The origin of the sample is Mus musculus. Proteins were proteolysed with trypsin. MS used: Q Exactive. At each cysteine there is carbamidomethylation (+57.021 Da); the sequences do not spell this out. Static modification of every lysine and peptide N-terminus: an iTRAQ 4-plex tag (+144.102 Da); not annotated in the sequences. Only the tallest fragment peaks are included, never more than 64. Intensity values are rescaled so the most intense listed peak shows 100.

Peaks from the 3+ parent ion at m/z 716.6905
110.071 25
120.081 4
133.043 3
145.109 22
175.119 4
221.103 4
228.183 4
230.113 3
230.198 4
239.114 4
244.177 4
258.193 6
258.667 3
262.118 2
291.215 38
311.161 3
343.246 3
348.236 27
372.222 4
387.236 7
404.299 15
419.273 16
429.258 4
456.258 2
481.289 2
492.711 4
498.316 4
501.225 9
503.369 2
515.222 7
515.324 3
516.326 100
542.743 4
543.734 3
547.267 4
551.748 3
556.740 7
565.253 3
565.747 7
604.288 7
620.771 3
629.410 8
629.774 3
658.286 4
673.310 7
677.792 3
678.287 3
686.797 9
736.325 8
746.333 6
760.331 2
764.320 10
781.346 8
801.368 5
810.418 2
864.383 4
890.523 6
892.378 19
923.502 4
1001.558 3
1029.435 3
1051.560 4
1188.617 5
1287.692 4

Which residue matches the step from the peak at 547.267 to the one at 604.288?
The residue matching the gap of 57.021 is glycine (G), residue mass 57.021.

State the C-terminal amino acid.
Lysine, written K.

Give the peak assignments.
291.215 [y1], 348.236 [y2], 419.273 [y3], 516.326 [y4], 258.667 [y4^2], 629.410 [y5], 890.523 [y8], 258.193 [b1], 387.236 [b2], 547.267 [b3], 604.288 [b4], 764.320 [b5], 892.378 [b6], 1029.435 [b7], 515.222 [b7^2], 565.747 [b8^2], 629.774 [b9^2], 658.286 [b10^2], 686.797 [b11^2], 760.331 [b12^2], 498.316 [y4-H2O], 1001.558 [y9-NH3], 556.740 [b8-H2O^2], 620.771 [b9-H2O^2], 677.792 [b11-H2O^2], 678.287 [b11-NH3^2], 230.198 [a1], 736.325 [a5], 864.383 [a6], 221.103 [int. HT-H2O], 230.113 [int. TQ], 239.114 [int. HT], 262.118 [int. GGF], 110.071 [immonium H], 120.081 [immonium F], 133.043 [immonium C(cam)], 145.109 [cleaved tag]

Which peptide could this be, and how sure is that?
#1 IECGCQHTQGGFIPAGK | almost certain, 99%